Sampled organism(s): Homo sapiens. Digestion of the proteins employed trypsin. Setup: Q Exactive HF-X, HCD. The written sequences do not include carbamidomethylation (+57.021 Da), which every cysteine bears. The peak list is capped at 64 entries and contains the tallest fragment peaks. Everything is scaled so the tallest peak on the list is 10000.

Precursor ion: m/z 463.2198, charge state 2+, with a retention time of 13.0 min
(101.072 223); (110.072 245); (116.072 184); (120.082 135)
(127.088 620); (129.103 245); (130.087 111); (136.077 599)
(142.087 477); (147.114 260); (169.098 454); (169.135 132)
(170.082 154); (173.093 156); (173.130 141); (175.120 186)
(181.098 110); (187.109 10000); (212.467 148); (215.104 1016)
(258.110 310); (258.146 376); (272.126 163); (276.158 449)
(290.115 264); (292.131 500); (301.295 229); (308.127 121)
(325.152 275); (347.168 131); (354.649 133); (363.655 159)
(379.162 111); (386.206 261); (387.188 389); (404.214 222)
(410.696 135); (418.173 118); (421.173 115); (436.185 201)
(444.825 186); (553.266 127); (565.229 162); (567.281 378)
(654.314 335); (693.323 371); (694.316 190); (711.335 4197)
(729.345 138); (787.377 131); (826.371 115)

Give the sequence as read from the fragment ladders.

The precursor m/z of 463.2198 at charge 2+ translates to a neutral mass of 924.425 Da.

The y ions, taken from the C-terminus, build up from water plus a proton (19.018):
y1 147.114: +128.096 = K
y2 276.158: +129.044 = E
y3 404.214: +128.056 = Q
y4 567.281: +163.067 = Y
y5 654.314: +87.033 = S
y6 711.335: +57.021 = G
Last y ion to whole peptide (MH+): 214.10 = a gap that could be D + V

b ladder from the N-terminus, baseline proton = 1.007:
b2 215.104: +214.097 = a gap that could be D + V
b3 272.126: +57.022 = G

Partial sequence: <gap 214.097>GSYQEK.

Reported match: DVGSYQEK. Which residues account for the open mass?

DV weighs 214.095, for the gap of 214.097.
The peptide's calculated mass is 924.419 Da.

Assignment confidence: 0.99
Labelled peaks:
187.109,a2+
711.335,y6+
215.104,b2+
136.077,Y immonium
292.131,internal YQ
276.158,y2+
387.188,y3-NH3+
567.281,y4+
258.146,y2-H2O+
693.323,y6-H2O+
654.314,y5+
258.110,internal QE
290.115,internal GSY-H2O
386.206,y3-H2O+
147.114,y1+
129.103,y1-H2O+
101.072,Q immonium
404.214,y3+
436.185,internal GSYQ
272.126,b3+
347.168,y6-H2O++
308.127,internal GSY
421.173,internal YQE
130.087,y1-NH3+
379.162,internal SYQ